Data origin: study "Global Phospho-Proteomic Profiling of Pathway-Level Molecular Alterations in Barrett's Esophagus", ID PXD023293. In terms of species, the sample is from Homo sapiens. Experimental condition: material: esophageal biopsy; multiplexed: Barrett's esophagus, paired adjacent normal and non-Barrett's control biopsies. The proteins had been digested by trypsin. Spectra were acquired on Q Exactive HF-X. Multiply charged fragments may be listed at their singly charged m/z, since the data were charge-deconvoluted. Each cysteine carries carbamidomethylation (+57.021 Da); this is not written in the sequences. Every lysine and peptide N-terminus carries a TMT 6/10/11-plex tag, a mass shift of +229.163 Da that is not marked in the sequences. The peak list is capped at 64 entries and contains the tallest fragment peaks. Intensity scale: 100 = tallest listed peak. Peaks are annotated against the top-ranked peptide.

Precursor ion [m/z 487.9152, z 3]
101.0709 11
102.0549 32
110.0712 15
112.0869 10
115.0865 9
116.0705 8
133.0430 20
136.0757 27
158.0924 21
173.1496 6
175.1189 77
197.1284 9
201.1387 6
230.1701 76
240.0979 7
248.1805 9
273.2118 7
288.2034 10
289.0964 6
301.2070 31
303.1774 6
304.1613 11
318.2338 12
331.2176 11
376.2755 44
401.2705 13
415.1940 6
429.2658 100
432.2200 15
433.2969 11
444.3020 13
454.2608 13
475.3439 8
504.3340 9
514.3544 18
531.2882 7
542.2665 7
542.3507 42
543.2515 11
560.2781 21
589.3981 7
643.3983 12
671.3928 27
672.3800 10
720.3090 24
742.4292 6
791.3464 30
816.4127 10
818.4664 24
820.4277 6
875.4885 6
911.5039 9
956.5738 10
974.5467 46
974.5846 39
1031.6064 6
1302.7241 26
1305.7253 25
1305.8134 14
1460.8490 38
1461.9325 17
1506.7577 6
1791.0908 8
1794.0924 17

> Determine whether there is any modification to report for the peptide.
No, none to report.

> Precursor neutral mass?
Applying (m/z − 1.00728) × 3 yields 1460.724 Da.

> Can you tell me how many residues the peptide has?
Residue count: 10.

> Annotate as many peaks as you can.
175.1189 is y1 | 304.1613 is y2 | 432.2200 is y3 | 560.2781 is y4 | 720.3090 is y5 | 791.3464 is y6 | 301.2070 is b1 | 429.2658 is b2 | 542.3507 is b3 | 671.3928 is b4 | 742.4292 is b5 | 158.0924 is y1-NH3 | 415.1940 is y3-NH3 | 542.2665 is y4-H2O | 543.2515 is y4-NH3 | 273.2118 is a1 | 401.2705 is a2 | 514.3544 is a3 | 643.3983 is a4 | 101.0709 is imm(Q) | 102.0549 is imm(E) | 112.0869 is imm(R-NH3) | 133.0430 is imm(C(cam)) | 230.1701 is intact tag

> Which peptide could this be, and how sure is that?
{"AQLEACQQER": 0.99}